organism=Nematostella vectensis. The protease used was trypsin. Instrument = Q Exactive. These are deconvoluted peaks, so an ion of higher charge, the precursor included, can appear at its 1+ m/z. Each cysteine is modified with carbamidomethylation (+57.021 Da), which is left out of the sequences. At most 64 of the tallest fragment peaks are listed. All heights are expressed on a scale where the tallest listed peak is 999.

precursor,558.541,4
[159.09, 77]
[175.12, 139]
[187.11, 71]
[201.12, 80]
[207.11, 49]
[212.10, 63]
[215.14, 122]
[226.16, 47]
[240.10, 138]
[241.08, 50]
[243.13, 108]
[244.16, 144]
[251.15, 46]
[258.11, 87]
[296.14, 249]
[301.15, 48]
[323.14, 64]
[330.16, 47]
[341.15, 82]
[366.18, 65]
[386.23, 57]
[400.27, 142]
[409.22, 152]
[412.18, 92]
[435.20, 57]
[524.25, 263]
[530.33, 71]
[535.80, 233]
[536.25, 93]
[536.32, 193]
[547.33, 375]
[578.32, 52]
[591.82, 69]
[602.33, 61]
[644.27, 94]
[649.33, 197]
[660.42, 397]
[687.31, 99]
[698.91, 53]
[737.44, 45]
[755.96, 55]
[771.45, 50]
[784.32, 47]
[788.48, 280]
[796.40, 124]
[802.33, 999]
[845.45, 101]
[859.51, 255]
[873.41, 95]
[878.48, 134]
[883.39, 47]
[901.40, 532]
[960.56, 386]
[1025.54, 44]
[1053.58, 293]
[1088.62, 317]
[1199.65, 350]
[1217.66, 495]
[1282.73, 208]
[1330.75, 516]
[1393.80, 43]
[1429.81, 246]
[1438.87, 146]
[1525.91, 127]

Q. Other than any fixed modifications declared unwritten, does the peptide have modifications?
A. No, none to report.

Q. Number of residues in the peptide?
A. Peptide length = 19 residues.

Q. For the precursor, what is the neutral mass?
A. 2230.135 Da, calculated as (m/z − 1.00728) × 4.

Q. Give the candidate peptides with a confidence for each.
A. TGHIDYDVLEQTAQLFRPK
Confidence: 99%

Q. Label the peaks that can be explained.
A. 215.14 int(LE-CO), 226.16 y2-H2O, 240.10 int(EQ-H2O), 243.13 int(LE), 244.16 y2, 251.15 int(HI), 258.11 int(EQ), 296.14 b3, 301.15 int(QTA), 366.18 int(HID), 386.23 y6-NH3(2+), 400.27 y3, 409.22 b4, 524.25 b5, 535.80 y9-H2O(2+), 547.33 y4, 660.42 y5, 687.31 b6, 771.45 y6-NH3, 784.32 b7-H2O, 788.48 y6, 802.33 b7, 845.45 y14-H2O(2+), 859.51 y7, 873.41 a8, 883.39 b8-H2O, 901.40 b8, 960.56 y8, 1088.62 y9, 1199.65 y10-H2O, 1217.66 y10, 1330.75 y11, 1429.81 y12

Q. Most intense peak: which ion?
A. m/z 802.33 is assigned as b7, that is, the first 7 residues (TGHIDYD), charge 1+.